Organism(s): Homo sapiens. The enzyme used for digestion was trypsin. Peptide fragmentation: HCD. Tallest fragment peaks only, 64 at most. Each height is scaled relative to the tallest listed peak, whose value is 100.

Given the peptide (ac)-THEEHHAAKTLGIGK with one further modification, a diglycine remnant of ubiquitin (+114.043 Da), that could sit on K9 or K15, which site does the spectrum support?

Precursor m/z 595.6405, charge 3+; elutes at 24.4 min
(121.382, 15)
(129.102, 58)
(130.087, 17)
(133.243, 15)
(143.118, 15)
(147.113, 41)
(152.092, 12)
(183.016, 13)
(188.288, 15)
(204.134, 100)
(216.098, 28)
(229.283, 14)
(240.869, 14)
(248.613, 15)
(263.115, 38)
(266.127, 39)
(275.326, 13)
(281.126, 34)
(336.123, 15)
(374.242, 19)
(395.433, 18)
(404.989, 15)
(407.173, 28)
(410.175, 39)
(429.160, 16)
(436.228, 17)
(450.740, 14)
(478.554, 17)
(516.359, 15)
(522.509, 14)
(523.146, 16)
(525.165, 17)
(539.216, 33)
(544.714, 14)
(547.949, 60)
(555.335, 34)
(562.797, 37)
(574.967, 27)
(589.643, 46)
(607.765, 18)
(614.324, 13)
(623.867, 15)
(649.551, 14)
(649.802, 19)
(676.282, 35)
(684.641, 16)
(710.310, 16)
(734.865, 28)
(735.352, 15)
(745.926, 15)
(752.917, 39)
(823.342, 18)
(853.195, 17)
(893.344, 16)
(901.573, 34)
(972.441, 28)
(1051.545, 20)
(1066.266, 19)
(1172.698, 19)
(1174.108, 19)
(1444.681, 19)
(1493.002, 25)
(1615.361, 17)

The ion evidence from y1 at 147.113, y2 at 204.134 and b12^2 at 734.865 matches a modified K9 and not a modification on K15. Site = K9; peptide = (ac)-THEEHHAAK(gg)TLGIGK.

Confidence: 99%
Fragment annotation:
- 204.13: y2
- 129.10: y1-H2O
- 589.64: p-H2O^3
- 147.11: y1
- 410.18: b3
- 752.92: y13^2
- 263.12: b2-H2O
- 676.28: b5
- 281.13: b2
- 555.34: y10^2
- 901.57: y8
- 539.22: b4
- 407.17: b6^2
- 734.87: b12^2
- 649.80: b10^2
- 374.24: y4
- 130.09: y1-NH3
- 623.87: y11^2